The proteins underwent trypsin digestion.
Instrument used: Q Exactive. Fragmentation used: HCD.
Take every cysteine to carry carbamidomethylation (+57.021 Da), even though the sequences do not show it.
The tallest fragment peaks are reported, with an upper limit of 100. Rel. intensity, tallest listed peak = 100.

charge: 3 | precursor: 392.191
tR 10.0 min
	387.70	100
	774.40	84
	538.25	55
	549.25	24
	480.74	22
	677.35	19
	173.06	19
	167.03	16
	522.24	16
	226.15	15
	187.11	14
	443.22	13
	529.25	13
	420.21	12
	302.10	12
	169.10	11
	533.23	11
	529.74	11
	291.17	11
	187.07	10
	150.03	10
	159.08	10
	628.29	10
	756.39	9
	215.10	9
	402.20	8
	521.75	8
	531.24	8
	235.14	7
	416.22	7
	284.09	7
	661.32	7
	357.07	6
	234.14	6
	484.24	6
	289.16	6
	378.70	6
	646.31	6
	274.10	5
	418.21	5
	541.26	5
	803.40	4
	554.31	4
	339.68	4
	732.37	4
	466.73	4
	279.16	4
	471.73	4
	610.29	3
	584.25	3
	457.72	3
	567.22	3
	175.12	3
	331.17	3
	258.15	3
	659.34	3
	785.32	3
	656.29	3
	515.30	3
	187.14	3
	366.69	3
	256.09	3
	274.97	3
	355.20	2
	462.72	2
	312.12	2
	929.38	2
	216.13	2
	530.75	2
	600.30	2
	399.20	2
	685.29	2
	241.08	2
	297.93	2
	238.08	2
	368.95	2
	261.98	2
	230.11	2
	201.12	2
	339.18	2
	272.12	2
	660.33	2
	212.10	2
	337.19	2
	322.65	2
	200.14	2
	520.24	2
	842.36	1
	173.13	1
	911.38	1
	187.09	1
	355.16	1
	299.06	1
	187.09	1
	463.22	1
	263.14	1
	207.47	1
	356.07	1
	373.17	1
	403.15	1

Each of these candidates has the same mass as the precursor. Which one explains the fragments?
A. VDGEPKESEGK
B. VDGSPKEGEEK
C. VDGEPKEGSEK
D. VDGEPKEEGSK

D.

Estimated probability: 99%
Fragment ions: 234.14 y_2, 291.17 y_3, 420.21 y_4, 549.25 y_5, 677.35 y_6, 339.18 y_6^2, 774.40 y_7, 387.70 y_7^2, 480.74 y_9^2, 538.25 y_10^2, 215.10 b_2, 272.12 b_3, 216.13 y_2-18, 402.20 y_4-18, 531.24 y_5-18, 659.34 y_6-18, 756.39 y_7-18, 378.70 y_7-18^2, 443.22 y_8-18^2, 471.73 y_9-18^2, 529.25 y_10-18^2, 529.74 y_10-17^2, 187.11 a_2, 159.08 int. GE-28, 173.06 int. DG, 187.07 int. GE, 226.15 int. PK, 256.09 int. EGS-18, 274.10 int. EGS, 284.09 int. DGE-18, 302.10 int. DGE, 484.24 int. EPKE, 541.26 int. PKEEG, 628.29 int. PKEEGS